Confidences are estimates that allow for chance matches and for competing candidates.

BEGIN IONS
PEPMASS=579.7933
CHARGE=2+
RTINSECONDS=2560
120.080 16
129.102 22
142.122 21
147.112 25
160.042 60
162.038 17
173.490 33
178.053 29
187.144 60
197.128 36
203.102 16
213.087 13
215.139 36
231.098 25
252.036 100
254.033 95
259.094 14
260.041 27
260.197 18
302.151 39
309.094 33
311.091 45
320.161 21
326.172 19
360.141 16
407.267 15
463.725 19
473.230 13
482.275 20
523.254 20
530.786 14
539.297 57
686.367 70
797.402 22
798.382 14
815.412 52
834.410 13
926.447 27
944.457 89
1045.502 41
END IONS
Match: LTEEFGPHTK
Assignment confidence: 0.99
Also possible: none found
PTMs: none
Intensity explained: 59%
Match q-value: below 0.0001
Source protein: Nck-associated protein 1-like (Nckap1l, Q8K1X4)
Organism: Mus musculus
Residues the ladder does not order: P7-T9
Explained peaks:
ion	m/z
imm. F	120.080
y1-H2O+	129.102
y1+	147.112
a2+	187.144
b2-H2O+	197.128
TE-CO internal	203.102
TE-H2O internal	213.087
b2+	215.139
TE internal	231.098
EE internal	259.094
FGP internal	302.151
b3-H2O+	326.172
TEE internal	360.141
y8-H2O++	463.725
b4+	473.230
y4+	482.275
y9++	523.254
y5+	539.297
y6+	686.367
y7-H2O+	797.402
y7-NH3+	798.382
y7+	815.412
y8-H2O+	926.447
y8+	944.457
y9+	1045.502

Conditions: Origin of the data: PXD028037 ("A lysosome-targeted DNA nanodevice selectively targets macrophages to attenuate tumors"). Taxonomy: Mus musculus. Enzyme: trypsin. The instrument in this experiment was Orbitrap Fusion Lumos; ions were fragmented by HCD.